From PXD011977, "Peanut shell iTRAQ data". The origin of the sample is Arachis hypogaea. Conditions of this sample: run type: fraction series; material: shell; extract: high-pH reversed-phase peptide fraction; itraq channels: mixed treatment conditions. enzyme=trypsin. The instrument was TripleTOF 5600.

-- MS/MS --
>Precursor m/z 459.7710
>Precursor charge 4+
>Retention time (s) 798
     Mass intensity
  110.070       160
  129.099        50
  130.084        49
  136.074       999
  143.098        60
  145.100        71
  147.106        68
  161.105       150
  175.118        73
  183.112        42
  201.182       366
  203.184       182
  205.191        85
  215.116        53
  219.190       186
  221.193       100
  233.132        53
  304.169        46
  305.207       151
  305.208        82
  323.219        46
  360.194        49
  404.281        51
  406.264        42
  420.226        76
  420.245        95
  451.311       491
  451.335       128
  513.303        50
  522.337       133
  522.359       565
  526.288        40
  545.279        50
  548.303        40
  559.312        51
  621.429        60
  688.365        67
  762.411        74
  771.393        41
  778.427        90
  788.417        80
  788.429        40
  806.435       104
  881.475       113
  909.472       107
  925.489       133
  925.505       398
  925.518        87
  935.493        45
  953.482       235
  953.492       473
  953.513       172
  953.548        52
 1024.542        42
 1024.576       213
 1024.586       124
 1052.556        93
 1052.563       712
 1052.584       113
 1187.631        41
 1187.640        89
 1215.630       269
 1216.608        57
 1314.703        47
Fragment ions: 451.31 -> y(1) +K[iTRAQ8plex], 522.36 -> y(2) +A, 621.43 -> y(3) +V, 420.25 -> b(1) +[iTRAQ8plex]-D, 806.44 -> b(4) +RET, 953.49 -> b(5) +F, 1052.56 -> b(6) +V, 1215.63 -> b(7) +Y, 1314.70 -> b(8) +V, 559.31 -> b(2)-17, 688.37 -> b(3)-17, 788.42 -> b(4)-18, 935.49 -> b(5)-18, 925.51 -> a(5), 1024.58 -> a(6), 1187.64 -> a(7), 136.07 -> Y immonium
Call: [iTRAQ8plex]-DRETFVYVAK[iTRAQ8plex] (99%)
Modified residues: an iTRAQ 8-plex tag on the N-terminus and an iTRAQ 8-plex tag on K10
Molecular formula: C70[13C]14H134N20[15N]2O23
Bonds covered: 7 of 9
Source protein: 14-3-3 domain-containing protein (Ahy_A08g039906, A0A445ACY5)
Position in protein: 6-15
Measured neutral mass: 1835.055 Da
Order taken from the database: R2-T4